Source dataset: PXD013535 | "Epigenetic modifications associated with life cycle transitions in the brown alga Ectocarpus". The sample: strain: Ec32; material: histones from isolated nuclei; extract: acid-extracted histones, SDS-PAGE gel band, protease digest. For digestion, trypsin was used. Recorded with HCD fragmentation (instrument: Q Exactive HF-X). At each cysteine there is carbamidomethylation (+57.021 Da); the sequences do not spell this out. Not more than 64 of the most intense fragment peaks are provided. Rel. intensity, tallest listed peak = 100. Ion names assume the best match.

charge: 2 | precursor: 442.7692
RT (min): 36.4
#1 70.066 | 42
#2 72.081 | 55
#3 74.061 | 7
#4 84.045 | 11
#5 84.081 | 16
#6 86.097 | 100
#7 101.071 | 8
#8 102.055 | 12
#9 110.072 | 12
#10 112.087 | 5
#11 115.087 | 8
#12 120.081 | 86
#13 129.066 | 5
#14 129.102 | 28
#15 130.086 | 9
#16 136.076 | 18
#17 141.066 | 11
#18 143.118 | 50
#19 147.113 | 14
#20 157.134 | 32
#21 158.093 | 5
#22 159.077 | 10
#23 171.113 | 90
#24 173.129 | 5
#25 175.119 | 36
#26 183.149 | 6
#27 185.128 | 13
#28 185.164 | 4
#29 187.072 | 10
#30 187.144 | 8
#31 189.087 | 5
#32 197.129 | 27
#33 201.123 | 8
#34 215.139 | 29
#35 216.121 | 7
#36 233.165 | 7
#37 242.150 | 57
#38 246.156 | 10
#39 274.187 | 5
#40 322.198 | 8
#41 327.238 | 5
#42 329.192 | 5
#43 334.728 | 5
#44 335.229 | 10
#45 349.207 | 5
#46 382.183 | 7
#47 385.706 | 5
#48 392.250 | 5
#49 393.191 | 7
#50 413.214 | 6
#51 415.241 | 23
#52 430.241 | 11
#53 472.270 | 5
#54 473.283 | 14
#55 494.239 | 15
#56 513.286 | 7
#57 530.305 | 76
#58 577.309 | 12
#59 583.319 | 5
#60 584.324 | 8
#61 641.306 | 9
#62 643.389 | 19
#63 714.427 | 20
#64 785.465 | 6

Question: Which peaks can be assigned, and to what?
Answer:
175.119  y1 +R
246.156  y2 +A
473.283  y5 +GGI
530.305  y6 +G
643.389  y7 +L
322.198  y7(2+)
714.427  y8 +A
785.465  y9 +A
171.113  b2 +VA
242.150  b3 +A
158.093  y1-NH3
349.207  y8-NH3(2+)
143.118  a2
157.134  AL-CO internal
185.128  AL internal
72.081  imm(V)
86.097  imm(L/I)
112.087  imm(R-NH3)

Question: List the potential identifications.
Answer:
* VAALGGGIAR: confident

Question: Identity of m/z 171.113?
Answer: m/z 171.113 is identified as b2, representing the first 2 residues (VA), charge 1+.